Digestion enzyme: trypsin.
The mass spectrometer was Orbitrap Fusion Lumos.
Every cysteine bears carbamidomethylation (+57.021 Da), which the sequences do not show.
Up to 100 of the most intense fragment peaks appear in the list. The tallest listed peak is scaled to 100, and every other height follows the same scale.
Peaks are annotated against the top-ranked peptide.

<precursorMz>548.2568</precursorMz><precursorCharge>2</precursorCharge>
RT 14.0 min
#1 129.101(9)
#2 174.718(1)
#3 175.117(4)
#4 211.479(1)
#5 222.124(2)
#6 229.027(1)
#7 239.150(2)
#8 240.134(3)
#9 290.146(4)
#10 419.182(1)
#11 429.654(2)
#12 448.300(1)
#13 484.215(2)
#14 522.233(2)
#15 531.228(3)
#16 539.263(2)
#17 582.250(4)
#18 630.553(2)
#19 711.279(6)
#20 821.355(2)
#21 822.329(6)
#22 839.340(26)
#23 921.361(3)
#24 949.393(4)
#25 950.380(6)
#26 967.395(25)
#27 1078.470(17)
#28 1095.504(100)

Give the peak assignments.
{"175.117": "y1 +R", "290.146": "y2 +D", "419.182": "y3 +E", "582.250": "y4 +Y", "711.279": "y5 +E", "839.340": "y6 +Q", "967.395": "y7 +Q", "484.215": "y7 2+", "821.355": "y6-H2O", "822.329": "y6-NH3", "949.393": "y7-H2O", "950.380": "y7-NH3", "239.150": "b2-H2O", "240.134": "b2-NH3", "1095.504": "precursor"}

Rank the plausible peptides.
KQQEYEDR
ID confidence: 0.99

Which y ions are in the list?
y1, y2, y3, y4, y5, y6 and y7.

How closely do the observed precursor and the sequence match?
Calc. m/z 548.2569, error -0.2 ppm.

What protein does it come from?
Moesin/ezrin/radixin homolog 1 (Moe, P46150), residues 337 to 344; number of other genes with the same peptide: 1.

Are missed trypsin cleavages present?
The missed-cleavage count is 1, with no cut after K1.